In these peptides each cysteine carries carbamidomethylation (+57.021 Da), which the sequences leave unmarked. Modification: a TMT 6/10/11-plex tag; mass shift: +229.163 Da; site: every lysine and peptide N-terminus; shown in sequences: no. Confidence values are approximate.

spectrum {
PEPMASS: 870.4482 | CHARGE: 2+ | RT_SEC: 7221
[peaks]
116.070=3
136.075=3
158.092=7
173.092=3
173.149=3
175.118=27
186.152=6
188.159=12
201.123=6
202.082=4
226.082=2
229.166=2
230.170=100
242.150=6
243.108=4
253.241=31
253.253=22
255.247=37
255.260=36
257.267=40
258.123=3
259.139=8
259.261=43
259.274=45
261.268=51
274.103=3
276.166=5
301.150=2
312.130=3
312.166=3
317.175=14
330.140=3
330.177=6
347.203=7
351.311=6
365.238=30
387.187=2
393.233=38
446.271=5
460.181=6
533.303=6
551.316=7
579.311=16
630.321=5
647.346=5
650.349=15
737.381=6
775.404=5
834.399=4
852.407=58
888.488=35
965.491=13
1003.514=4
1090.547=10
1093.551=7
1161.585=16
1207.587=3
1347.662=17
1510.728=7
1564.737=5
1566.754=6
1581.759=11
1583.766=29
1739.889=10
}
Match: YWASDLQNSVATR [very strong]
Mods: only the fixed ones
Error: -1.3 ppm
Share of listed intensity explained: 53%
Cleavages seen: 12 of 12
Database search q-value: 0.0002
Species: Mytilus galloprovincialis
Order not shown by the fragments: none
Interpreted peaks: 175.12: y1; 276.17: y2; 347.20: y3; 446.27: y4; 533.30: y5; 647.35: y6; 775.40: y7; 888.49: y8; 1003.51: y9; 1090.55: y10; 1161.59: y11; 1347.66: y12; 393.23: b1; 579.31: b2; 650.35: b3; 737.38: b4; 852.41: b5; 965.49: b6; 1093.55: b7; 1207.59: b8; 158.09: y1-NH3; 259.14: y2-NH3; 330.18: y3-NH3; 630.32: y6-NH3; 834.40: b5-H2O; 365.24: a1; 551.32: a2; 1739.89: parent; 274.10: internal ASD; 301.15: internal NSV; 312.13: internal QNS-H2O; 330.14: internal QNS; 387.19: internal ASDL; 460.18: internal WASD; 136.08: Imm-Y; 230.17: intact tag

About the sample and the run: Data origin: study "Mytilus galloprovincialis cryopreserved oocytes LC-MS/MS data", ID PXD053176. The sample comes from Mytilus galloprovincialis. Sample conditions: material: oocytes; multiplexed conditions: seawater control, DMSO 1.5 M, ethylene glycol 1.5 M, each cryoprotectant with flash freezing or monitored slow freezing; fraction: 5. The peptides come from proteins digested with trypsin. The instrument in this experiment was LTQ Orbitrap Elite.